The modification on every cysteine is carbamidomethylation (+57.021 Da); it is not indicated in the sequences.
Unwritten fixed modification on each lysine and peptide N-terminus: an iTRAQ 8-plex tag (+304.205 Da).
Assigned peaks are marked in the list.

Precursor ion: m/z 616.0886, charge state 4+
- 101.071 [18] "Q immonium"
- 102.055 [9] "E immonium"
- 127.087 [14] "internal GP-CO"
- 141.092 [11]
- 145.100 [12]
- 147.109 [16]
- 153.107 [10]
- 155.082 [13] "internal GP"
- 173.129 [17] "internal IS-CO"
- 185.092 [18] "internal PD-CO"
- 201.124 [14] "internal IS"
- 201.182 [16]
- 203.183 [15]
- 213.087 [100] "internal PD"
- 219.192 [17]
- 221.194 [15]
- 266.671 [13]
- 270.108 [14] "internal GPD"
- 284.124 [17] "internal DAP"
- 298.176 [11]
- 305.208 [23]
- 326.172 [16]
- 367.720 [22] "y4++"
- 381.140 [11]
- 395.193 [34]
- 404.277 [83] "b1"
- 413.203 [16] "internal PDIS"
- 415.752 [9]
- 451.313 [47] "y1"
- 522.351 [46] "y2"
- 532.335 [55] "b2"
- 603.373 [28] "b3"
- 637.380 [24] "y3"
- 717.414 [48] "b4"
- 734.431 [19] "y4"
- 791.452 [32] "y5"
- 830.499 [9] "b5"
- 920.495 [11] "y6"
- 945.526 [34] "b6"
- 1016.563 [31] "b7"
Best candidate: VQANLDAPDISIEGPDAK
Estimated confidence: confident, 99%
PTMs: only the fixed ones; From protein: AHNAK nucleoprotein (AHNAK, A0A452EQJ4); Taxon: Capra hircus; Precursor neutral mass: 2460.325 Da; Order taken from the database: P8-I12

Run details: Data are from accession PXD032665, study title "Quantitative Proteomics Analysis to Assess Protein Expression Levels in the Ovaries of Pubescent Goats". Organism: Capra hircus. Protease for the digest: trypsin. Acquisition was done on Q Exactive HF.